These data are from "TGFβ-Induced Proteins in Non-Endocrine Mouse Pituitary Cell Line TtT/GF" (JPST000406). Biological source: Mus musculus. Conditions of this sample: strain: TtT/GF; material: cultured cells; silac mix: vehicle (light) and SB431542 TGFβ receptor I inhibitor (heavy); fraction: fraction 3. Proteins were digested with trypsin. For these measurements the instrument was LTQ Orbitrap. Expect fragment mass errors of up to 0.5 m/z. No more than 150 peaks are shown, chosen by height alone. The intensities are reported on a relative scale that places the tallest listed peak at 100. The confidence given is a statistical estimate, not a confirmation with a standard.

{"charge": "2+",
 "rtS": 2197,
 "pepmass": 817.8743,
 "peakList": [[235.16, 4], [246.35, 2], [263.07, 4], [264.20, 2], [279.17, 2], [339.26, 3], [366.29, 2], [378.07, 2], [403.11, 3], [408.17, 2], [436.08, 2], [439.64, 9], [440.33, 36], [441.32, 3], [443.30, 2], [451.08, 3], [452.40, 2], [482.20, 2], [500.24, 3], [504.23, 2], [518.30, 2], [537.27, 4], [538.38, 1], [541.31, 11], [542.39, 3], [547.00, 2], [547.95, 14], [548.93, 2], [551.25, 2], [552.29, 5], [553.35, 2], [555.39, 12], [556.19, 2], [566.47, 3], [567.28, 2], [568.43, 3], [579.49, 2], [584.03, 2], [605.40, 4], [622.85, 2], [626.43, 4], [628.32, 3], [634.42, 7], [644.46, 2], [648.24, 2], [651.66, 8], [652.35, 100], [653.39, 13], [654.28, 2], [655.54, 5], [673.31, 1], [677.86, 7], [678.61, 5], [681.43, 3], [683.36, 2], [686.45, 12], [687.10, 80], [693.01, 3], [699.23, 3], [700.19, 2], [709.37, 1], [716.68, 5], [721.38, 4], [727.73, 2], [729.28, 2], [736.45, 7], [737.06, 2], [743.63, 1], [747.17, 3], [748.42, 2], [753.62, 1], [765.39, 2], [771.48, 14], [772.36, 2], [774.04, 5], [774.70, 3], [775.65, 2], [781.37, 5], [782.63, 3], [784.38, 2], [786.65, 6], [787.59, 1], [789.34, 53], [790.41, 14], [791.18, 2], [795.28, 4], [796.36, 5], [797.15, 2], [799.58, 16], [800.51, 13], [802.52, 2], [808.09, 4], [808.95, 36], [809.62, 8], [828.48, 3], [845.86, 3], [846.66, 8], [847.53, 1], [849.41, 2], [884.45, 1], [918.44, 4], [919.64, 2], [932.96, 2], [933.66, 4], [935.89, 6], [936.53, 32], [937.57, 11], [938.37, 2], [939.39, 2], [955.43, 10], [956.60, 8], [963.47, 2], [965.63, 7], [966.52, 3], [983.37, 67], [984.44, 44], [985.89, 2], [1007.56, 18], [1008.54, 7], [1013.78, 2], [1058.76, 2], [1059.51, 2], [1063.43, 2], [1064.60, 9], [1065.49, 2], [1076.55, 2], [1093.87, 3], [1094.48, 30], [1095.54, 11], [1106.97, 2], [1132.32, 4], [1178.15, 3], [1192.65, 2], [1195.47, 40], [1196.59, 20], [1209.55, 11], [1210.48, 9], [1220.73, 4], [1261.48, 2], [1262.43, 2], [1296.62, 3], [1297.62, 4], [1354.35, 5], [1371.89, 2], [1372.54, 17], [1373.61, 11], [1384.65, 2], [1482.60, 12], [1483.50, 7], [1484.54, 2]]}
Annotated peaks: 235.16: a2+; 263.07: b2+; 339.26: y3+; 440.33: y4+; 441.32: y4+ iso1; 537.27: y5-H2O+; 538.38: y5-H2O+ iso1; 541.31: b4+; 542.39: b4+ iso1; 547.95: y10++; 555.39: y5+; 556.19: y5+ iso1; 628.32: b5+; 652.35: y6+; 653.39: y6+ iso1; 687.10: y12++; 699.23: b6+; 789.34: y7+; 790.41: y7+ iso1; 808.95: p-H2O++; 809.62: p-NH3++; 918.44: y8-H2O+; 936.53: y8+; 937.57: y8+ iso1; 955.43: a8+; 983.37: b8+; 984.44: b8+ iso1; 1007.56: y9+; 1008.54: y9+ iso1; 1076.55: y10-H2O+; 1094.48: y10+; 1095.54: y10+ iso1; 1195.47: b10+; 1196.59: b10+ iso1; 1209.55: y11+; 1210.48: y11+ iso1; 1296.62: b11+; 1372.54: y12+; 1373.61: y12+ iso1; 1482.60: b13+; 1483.50: b13+ iso1
Proposed peptide: YVYDSAFHPDTGEK[Label:13C(6)] (99%)
Chemical formula: C68[13C]6H101N17O25; Bond coverage: 11 of 13